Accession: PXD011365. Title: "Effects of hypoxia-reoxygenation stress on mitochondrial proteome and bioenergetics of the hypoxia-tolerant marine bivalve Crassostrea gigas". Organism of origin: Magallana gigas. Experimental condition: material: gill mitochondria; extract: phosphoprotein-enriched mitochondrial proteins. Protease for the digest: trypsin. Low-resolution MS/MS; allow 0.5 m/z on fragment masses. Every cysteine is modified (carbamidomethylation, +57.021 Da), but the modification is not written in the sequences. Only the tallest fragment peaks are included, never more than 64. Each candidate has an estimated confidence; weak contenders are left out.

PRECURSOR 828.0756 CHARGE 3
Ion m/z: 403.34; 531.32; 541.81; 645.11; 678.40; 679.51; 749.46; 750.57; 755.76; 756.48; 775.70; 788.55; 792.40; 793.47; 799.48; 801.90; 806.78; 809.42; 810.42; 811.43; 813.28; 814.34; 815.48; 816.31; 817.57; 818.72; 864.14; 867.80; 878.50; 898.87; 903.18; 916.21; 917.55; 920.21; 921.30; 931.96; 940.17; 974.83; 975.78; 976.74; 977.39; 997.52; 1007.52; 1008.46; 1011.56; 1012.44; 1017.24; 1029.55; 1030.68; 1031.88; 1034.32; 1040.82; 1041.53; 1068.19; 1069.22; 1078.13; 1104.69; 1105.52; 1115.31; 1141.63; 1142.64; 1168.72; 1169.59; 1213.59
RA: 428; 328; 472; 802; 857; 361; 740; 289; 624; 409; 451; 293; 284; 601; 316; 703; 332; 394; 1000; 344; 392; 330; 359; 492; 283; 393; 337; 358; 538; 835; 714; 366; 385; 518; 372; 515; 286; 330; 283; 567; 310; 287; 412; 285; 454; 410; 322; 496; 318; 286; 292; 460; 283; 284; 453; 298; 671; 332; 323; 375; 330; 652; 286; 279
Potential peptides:
#1 SIQSDLGSQILADFEEAFQGAGAK, probability 0.99
PTMs: none | Bonds covered: 14 of 23 | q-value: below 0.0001 | Order not fixed by the main ion series: S1-I2, Q3-S4, D5-L6, G7-S8, Q9-I10, L11-A12, D13-F14, F18-Q19, G22-A23
Fragment matches: 678.40 y7+ | 749.46 y8+ | 903.18 b17++ | 1104.69 b21++ | 1168.72 b23++ | 976.74 y19++ or b18++ | 878.50 y9+ | 920.21 y18++ | 1029.55 b10+ | 1040.82 b19++ | 1069.22 b20++ | 403.34 y5+ | 1007.52 y10+ | 1141.63 y22++ | 679.51 y7+ M+1 | 867.80 b16++ | 531.32 y6+ or b5+ | 1030.68 b10+ M+1 | 788.55 b8+ | 1034.32 y20++ | 750.57 y8+ M+1 | 1008.46 y10+ M+1 | 1213.59 b12+